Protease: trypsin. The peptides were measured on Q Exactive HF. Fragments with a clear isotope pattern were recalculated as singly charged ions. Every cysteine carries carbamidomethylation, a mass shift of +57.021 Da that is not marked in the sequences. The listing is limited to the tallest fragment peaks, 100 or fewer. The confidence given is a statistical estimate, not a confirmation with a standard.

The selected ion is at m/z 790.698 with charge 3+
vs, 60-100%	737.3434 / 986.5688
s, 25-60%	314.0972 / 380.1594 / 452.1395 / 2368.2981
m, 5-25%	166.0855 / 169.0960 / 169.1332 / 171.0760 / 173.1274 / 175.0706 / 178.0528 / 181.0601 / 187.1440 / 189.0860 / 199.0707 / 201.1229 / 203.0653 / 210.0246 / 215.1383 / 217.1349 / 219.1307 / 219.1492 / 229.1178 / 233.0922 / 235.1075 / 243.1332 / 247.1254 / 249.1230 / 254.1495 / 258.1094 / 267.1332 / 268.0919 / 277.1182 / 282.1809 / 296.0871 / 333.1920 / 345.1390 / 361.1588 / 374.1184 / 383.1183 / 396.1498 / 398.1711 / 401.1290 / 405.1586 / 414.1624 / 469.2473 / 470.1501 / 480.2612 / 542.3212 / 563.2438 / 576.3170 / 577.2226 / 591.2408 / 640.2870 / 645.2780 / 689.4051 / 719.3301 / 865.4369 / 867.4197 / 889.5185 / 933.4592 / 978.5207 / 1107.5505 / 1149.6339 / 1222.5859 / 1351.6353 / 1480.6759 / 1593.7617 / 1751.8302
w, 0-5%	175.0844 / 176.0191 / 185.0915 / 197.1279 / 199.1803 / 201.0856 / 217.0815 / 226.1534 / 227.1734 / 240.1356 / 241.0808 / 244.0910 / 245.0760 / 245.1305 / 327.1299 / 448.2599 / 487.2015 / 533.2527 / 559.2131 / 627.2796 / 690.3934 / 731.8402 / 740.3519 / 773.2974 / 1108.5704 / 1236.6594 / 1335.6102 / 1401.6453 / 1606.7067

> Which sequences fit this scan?
- ESDSSLGTLEEDELKPCFWK	secure, 99%

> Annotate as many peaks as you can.
y2 at 333.1920; y3 at 480.2612; y4 at 640.2870; y5 at 737.3434; y6 at 865.4369; y7 at 978.5207; y9 at 1222.5859; y10 at 1351.6353; y11 at 1480.6759; y12 at 1593.7617; y14 at 1751.8302; b2 at 217.0815; y11-18(2+) at 731.8402; y14-18(2+) at 867.4197; b2-18 at 199.0707; b3-18 at 314.0972; b4-18 at 401.1290; a2 at 189.0860; internal EED at 374.1184; internal PCF at 405.1586; internal LEED at 487.2015; internal KPCF at 533.2527; internal PCFW at 591.2408

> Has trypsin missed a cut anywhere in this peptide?
There are none.